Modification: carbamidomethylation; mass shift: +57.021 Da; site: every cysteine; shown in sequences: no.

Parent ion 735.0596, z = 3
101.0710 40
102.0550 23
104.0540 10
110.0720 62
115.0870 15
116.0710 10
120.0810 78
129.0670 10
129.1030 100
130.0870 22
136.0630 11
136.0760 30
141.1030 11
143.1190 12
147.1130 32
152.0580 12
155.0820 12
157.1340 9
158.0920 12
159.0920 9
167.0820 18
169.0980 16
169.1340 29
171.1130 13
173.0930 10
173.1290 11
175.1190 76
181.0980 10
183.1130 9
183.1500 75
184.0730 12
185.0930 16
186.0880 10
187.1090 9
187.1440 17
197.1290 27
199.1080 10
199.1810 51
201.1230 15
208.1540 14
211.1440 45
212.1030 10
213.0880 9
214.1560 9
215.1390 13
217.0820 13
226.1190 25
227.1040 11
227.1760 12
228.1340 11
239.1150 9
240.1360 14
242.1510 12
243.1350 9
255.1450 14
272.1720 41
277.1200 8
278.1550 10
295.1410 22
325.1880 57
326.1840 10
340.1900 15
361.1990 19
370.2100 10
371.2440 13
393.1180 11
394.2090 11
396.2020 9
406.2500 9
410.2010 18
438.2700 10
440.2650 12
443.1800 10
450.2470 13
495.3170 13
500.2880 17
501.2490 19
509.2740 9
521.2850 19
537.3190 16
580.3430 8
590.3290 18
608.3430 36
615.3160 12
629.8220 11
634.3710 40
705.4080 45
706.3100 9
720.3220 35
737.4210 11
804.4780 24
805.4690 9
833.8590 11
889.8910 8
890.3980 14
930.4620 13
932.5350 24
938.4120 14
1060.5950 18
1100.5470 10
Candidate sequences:
#1 TIS(+79.97)PQVPVQIQQVALAFQR - 0.95
PTMs: phosphorylation on S3
Elemental formula: C96H160N27O30P
Intensity explained: 30%
Protein: PhoD-like phosphatase domain-containing protein (NCU03220, V5IQP6)
Position in protein: 303-321
Annotated peaks:
y1	175.1190
y3	450.2470
y4	521.2850
y5	634.3710
y6	705.4080
y7	804.4780
y8	932.5350
y9	1060.5950
b2	215.1390
y1-NH3	158.0920
b2-H2O	197.1290
b5-H3PO4	509.2740
b6-H3PO4	608.3430
a2	187.1440
internal PQV	325.1880
internal QIQ	370.2100
internal S(+79.97)PQ	393.1180
internal PVQI	438.2700
immonium Q	101.0710
immonium F	120.0810

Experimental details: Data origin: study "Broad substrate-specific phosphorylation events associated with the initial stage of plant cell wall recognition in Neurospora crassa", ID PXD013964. The sample comes from Neurospora crassa. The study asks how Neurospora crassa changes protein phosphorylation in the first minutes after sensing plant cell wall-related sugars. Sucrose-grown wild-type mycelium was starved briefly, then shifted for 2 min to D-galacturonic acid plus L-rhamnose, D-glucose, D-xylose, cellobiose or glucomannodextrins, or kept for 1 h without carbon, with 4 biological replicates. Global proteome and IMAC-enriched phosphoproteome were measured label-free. The sample: strain: FGSC 2489; genotype: wild type; medium: Vogel's salts, pre-grown on 2% sucrose; treatment: D-glucose; dose: 2 mM; time: 2 minute; extract: IMAC phosphopeptide enrichment. Digestion of the proteins employed trypsin. MS used: Q Exactive.